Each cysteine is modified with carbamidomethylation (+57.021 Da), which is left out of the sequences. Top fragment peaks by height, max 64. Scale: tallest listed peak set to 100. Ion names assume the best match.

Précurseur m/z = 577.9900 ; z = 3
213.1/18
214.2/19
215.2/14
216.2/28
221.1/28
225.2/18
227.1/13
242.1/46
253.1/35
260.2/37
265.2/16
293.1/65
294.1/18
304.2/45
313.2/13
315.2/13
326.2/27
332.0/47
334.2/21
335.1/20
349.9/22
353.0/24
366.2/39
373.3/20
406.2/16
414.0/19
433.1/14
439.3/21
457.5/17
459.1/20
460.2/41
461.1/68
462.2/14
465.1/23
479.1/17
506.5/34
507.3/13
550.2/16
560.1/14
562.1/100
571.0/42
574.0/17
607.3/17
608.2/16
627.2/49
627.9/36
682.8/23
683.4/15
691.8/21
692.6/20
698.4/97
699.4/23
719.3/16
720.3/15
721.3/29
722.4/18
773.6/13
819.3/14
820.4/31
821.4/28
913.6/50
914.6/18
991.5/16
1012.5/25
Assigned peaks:
260.2 y2
373.3 y3
698.4 y6
414.0 y7++
913.6 y8
457.5 y8++
1012.5 y9
571.0 y10++
627.2 y11++
691.8 y12++
773.6 y13++
479.1 b4
819.3 b7
242.1 y2-H2O
461.1 b4-H2O
349.9 y6++ or b3
462.2 b4-H2O M+1
699.4 y6 M+1
914.6 y8 M+1
Sequence: EGYELQVSKPEVIIK [99%]
Chemical formula: C79H130N18O25
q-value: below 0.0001
Source protein: Large ribosomal subunit assembly factor BipA (bipA, O07631)
Protein's organism: Bacillus subtilis
Measured neutral mass: 1730.948 Da
Residues the ladder does not order: E1-G2, P10-V12, I14-K15

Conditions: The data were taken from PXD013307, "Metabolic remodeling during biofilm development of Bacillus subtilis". Species of origin: Bacillus subtilis subsp. subtilis NCIB 3610 = ATCC 6051 = DSM 10. Sample conditions: strain: NCIB 3610; material: pellicle biofilm cells; time: 32 h. Digestion protease: trypsin. Fragmentation by HCD. Low-resolution MS/MS; allow 0.5 m/z on fragment masses.